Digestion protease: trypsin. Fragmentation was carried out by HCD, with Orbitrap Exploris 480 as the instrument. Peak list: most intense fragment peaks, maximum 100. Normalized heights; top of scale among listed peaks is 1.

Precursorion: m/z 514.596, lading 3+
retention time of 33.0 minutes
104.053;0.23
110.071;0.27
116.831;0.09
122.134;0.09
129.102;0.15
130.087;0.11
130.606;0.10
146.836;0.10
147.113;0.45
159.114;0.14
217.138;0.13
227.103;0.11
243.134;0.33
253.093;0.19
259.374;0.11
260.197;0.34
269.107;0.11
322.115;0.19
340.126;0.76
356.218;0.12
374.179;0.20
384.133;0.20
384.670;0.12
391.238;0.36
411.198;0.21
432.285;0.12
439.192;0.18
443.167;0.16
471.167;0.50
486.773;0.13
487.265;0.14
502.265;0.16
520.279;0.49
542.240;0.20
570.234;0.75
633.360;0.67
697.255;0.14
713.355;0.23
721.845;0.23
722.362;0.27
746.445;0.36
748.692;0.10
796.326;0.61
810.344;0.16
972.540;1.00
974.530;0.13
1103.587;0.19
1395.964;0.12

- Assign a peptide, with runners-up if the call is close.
  VSDHMPEIIEMIK (secure, 99%)

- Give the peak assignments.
  104.053 [M immonium], 110.071 [H immonium], 129.102 [y1-H2O], 130.087 [y1-NH3], 147.113 [y1], 159.114 [a2], 227.103 [internal-PE], 243.134 [internal-EI], 253.093 [internal-DH], 260.197 [y2], 269.107 [internal-HM], 322.115 [internal-SDH-H2O], 340.126 [internal-SDH], 356.218 [internal-EII], 384.133 [internal-DHM], 391.238 [y3], 411.198 [a4], 439.192 [b4], 471.167 [internal-SDHM], 486.773 [y8^2+], 502.265 [y4-H2O], 520.279 [y4], 542.240 [a5], 570.234 [b5], 633.360 [y5], 713.355 [internal-PEIIEM], 721.845 [y12^2+], 746.445 [y6], 796.326 [b7], 972.540 [y8], 1103.587 [y9]